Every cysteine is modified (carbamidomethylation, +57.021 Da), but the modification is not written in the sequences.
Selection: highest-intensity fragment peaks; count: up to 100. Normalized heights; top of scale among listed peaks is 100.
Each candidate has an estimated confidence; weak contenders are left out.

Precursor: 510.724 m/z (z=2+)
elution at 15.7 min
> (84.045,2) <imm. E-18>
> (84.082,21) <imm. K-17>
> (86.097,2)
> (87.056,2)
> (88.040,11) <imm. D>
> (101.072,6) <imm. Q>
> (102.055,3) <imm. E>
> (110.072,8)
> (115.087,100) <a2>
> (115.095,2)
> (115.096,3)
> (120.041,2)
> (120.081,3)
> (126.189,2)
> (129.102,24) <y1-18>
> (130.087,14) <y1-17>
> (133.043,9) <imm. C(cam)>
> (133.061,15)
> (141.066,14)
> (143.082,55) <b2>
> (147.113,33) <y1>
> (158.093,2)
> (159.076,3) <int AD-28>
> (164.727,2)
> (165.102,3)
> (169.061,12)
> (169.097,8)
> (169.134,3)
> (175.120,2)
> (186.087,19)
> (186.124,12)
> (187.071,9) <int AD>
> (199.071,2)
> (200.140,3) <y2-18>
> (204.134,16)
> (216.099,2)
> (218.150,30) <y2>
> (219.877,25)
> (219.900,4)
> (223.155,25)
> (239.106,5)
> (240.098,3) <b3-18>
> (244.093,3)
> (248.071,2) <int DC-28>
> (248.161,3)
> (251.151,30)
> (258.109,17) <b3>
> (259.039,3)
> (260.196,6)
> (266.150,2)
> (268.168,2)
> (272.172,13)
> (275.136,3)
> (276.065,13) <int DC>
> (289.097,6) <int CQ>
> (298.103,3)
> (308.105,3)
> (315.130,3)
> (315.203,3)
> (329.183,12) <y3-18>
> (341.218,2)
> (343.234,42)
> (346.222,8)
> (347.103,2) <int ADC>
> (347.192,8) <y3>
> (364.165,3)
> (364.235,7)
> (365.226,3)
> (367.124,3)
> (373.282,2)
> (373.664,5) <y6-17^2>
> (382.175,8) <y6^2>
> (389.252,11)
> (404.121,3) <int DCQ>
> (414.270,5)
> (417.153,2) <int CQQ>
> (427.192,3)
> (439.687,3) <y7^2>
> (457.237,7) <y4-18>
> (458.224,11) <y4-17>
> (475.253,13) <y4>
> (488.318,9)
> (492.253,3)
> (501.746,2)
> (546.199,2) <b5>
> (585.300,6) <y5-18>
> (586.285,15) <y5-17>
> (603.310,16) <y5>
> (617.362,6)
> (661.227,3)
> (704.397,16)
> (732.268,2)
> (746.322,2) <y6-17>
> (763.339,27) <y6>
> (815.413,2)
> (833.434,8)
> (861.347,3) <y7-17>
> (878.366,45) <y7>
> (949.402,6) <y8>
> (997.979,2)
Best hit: AADCQQEAK - confident, 99%
PTMs: only the fixed ones
Theoretical neutral mass: 1019.4342 Da
Matched intensity: 58%
Backbone bonds with an ion: 8 of 8
Source protein: protein-serine/threonine phosphatase (PpD3, Q9VH81)
Order not shown by the fragments: none

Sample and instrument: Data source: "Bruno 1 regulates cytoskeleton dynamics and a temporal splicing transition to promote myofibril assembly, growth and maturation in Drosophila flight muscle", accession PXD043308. The sample under study is from Drosophila melanogaster. Peptides were generated by digestion with trypsin. These are HCD spectra acquired on Q Exactive HF.